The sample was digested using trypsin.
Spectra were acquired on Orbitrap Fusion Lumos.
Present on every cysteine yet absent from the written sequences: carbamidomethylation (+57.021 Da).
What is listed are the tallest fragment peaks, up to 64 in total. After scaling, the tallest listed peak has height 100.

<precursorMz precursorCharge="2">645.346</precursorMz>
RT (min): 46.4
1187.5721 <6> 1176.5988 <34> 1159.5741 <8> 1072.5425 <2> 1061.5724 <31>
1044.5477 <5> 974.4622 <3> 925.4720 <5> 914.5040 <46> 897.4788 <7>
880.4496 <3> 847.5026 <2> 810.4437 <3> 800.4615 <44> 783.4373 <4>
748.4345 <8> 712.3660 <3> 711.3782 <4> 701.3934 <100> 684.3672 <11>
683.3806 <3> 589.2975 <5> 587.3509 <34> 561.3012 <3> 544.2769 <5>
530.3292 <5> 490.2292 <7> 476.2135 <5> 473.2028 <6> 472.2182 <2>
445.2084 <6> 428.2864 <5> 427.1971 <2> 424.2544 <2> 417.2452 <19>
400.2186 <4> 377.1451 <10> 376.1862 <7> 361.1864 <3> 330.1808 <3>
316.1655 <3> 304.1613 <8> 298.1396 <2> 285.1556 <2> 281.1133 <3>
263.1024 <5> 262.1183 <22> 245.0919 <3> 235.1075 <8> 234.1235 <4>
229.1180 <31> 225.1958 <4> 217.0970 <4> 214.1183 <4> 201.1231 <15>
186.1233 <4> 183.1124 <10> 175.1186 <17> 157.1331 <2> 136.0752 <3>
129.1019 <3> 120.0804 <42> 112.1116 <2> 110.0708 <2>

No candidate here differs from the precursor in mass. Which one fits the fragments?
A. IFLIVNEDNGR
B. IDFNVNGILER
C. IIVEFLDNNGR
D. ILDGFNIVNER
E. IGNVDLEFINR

Candidate B.

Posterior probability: 99%
Peaks accounted for: 120.0804: imm. F, 175.1186: y1, 186.1233: internal NV-CO, 201.1231: a2, 214.1183: internal NV, 229.1180: b2, 234.1235: internal FN-CO, 235.1075: internal DF-CO, 262.1183: internal FN, 263.1024: internal DF, 285.1556: internal NGI, 304.1613: y2, 361.1864: internal FNV, 376.1862: b3, 377.1451: internal DFN, 400.2186: y3-NH3, 417.2452: y3, 472.2182: b4-H2O, 473.2028: b4-NH3, 476.2135: internal DFNV, 490.2292: b4, 530.3292: y4, 561.3012: a5, 587.3509: y5, 589.2975: b5, 683.3806: y6-H2O, 684.3672: y6-NH3, 701.3934: y6, 783.4373: y7-NH3, 800.4615: y7, 897.4788: y8-NH3, 914.5040: y8, 1044.5477: y9-NH3, 1061.5724: y9, 1159.5741: y10-NH3, 1176.5988: y10